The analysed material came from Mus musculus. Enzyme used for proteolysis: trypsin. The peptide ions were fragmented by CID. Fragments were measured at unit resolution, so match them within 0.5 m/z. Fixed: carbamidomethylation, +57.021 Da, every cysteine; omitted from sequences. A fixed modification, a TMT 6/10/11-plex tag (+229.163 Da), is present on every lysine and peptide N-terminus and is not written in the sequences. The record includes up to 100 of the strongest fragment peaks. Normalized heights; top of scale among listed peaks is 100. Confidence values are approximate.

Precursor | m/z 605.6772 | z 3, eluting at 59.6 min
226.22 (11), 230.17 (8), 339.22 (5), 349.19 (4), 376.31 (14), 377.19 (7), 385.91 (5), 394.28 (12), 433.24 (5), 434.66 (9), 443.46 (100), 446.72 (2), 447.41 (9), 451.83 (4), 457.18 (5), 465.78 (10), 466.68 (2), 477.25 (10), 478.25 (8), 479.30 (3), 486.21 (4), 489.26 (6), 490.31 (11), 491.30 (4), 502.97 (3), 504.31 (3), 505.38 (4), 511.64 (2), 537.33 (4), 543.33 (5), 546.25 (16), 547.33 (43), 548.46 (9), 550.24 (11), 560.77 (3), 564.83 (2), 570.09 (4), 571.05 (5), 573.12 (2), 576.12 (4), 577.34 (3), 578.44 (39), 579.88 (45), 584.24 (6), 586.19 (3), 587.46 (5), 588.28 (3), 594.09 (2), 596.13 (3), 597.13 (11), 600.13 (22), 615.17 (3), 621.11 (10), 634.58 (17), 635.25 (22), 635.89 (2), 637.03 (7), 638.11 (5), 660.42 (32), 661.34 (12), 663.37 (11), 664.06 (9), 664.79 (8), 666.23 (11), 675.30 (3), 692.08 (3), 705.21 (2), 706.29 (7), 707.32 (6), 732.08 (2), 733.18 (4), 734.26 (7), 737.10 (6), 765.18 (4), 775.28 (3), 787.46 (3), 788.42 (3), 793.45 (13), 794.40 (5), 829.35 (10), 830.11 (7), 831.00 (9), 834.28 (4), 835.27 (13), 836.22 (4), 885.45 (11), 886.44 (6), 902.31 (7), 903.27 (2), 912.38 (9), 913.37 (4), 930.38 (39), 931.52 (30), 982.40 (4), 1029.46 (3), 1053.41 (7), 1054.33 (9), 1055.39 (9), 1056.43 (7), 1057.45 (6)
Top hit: IAEYSHPQLGGGK
Confidence in the match: 99%
PTMs: only the fixed ones
Calculated monoisotopic mass: 1814.0092 Da
Precursor mass error: +0.3 ppm
Share of listed intensity explained: 42%
Bond coverage: 9 of 12
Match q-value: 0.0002
Species: Mus musculus
Precursor neutral mass: 1814.010 Da
Order taken from the database: I1-E3, Y4-S5
Fragment assignments:
443.46: y7^2+
547.33: y4
578.44: b8^2+
930.38: b6
660.42: y5
635.25: b9^2+
376.31: y1
793.45: b5
661.34: y5 M+1
885.45: y7
663.37: b10^2+
490.31: y3
465.78: b6^2+
548.46: y4 M+1
886.44: y7 M+1
543.33: b3
794.40: b5 M+1
433.24: y2
491.30: y3 M+1
788.42: y6